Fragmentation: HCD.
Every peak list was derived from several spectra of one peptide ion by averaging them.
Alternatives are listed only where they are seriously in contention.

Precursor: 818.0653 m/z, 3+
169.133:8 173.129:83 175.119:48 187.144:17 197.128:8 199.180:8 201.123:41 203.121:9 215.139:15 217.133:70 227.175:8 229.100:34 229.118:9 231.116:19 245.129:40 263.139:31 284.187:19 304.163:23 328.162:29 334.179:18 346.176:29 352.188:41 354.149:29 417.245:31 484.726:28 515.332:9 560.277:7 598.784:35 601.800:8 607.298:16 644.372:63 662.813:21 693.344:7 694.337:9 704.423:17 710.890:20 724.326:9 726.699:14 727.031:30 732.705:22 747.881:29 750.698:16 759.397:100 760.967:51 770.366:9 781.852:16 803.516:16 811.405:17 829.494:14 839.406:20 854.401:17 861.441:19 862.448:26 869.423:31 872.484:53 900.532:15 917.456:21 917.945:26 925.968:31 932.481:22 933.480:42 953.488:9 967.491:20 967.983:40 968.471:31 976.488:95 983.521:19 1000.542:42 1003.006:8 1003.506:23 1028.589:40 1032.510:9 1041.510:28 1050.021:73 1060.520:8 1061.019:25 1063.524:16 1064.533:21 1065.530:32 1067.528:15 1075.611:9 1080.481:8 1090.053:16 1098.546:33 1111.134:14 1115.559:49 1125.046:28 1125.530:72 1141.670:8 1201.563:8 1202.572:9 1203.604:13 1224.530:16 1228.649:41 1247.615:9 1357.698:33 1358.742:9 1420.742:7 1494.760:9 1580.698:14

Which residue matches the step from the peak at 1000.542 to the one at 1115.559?
The spacing comes out at 115.017. That corresponds to aspartate (D), residue mass 115.027.

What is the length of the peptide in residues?
20 amino acid residues.

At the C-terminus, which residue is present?
R = arginine.

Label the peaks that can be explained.
ion	m/z
y1	175.119
y2	304.163
y3	417.245
y5	644.372
y6	759.397
y7	872.484
y8	1000.542
y9	1115.559
y10	1228.649
y11	1357.698
y12	1494.760
y12++	747.881
y14++	869.423
y15++	925.968
y16++	976.488
y17++	1050.021
y18++	1098.546
y18+++	732.705
b3	354.149
b10	1224.530
b13	1580.698
y8-NH3	983.521
y15-NH3++	917.456
y16-H2O++	967.491
y16-NH3++	967.983
y17-NH3++	1041.510
b13-H2O++	781.852
a2	229.100
internal-TL-CO	187.144
internal-TL-H2O	197.128
internal-II-CO	199.180
internal-LD-CO	201.123
internal-TL	215.139
internal-PF-CO	217.133
internal-II	227.175
internal-LD	229.118
internal-PF	245.129
internal-PFT-H2O	328.162
internal-PFT	346.176
y15-NH3++ isotope	917.945
y16-NH3++ isotope	968.471

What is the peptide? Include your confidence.
C(pyrocam)IPFTLNEHELDQLDNIIER [0.99]